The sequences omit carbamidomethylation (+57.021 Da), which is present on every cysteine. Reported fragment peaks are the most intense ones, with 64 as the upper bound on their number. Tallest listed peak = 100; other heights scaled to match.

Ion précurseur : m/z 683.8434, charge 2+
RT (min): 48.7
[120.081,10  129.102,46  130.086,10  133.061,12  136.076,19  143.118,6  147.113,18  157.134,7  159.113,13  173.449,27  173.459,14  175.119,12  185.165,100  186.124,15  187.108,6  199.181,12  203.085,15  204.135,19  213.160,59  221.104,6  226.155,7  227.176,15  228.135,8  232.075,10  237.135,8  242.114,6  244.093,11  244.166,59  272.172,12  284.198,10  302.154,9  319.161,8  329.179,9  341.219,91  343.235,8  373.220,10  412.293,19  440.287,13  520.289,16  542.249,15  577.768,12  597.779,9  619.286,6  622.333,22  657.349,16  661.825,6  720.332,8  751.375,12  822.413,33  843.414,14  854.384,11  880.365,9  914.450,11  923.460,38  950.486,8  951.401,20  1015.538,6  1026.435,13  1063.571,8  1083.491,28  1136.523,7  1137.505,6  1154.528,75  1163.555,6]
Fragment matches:
* 120.081 = imm. F
* 129.102 = y1-H2O
* 130.086 = y1-NH3
* 147.113 = y1
* 185.165 = a2
* 186.124 = y2-H2O
* 187.108 = y2-NH3
* 204.135 = y2
* 213.160 = b2
* 232.075 = internal AC
* 284.198 = b3
* 319.161 = y3
* 542.249 = y9^2
* 577.768 = y10^2
* 622.333 = y5
* 751.375 = y6
* 822.413 = y7
* 923.460 = y8
* 1083.491 = y9
* 1136.523 = y10-H2O
* 1137.505 = y10-NH3
* 1154.528 = y10
* 1163.555 = b10
Best match: IVACTAEFRDGK (confidence 99%)
Elemental formula: C58H95N17O19S
Calculated mass: 1365.6711 Da
Mass error: +0.8 ppm
Intensity explained: 49%
Cleavages seen: 9 of 11
Measured neutral mass: 1365.672 Da

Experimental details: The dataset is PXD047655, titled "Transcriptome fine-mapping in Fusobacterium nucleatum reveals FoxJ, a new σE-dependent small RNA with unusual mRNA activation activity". The sample comes from Fusobacterium nucleatum subsp. nucleatum ATCC 23726. The protein sample was treated with trypsin for digestion. Which instrument and fragmentation? Orbitrap Fusion and HCD.